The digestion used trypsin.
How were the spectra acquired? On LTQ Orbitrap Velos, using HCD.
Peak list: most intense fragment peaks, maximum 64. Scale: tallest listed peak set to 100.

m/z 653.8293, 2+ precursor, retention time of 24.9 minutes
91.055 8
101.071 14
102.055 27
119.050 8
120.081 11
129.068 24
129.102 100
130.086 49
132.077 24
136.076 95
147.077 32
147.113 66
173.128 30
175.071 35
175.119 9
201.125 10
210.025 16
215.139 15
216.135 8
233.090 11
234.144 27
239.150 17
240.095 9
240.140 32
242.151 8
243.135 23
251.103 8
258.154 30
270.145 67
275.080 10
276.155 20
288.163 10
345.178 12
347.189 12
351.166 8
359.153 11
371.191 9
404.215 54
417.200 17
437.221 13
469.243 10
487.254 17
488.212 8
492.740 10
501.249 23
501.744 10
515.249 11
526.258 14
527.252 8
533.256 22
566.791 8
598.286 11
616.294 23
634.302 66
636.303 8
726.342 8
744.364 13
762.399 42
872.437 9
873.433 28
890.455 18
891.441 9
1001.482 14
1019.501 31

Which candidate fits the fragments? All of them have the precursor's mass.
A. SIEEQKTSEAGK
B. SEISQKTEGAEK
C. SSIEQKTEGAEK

SSIEQKTEGAEK (C).

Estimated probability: 99%
Peak assignments:
y1-H2O: 129.102
b3-H2O: 270.145
y1: 147.113
y6: 634.302
y4: 404.215
y1-NH3: 130.086
y7: 762.399
b2: 175.071
a2: 147.077
y9: 1019.501
int SI-CO: 173.128
y8-NH3: 873.433
imm E: 102.055
int IE: 243.135
y9-H2O^2: 501.249
y6-H2O: 616.294
y5: 533.256
y2: 276.155
y8: 890.455
b4: 417.200
int EQKT: 487.254
int IE-CO: 215.139
imm Q: 101.071
y9-H2O: 1001.482
y8-NH3^2: 437.221
y3: 347.189
int TEGA: 359.153
y5-H2O: 515.249
y9-NH3^2: 501.744
int SI: 201.125
y8-H2O: 872.437
int IEQ: 371.191
y10^2: 566.791
b5-H2O: 527.252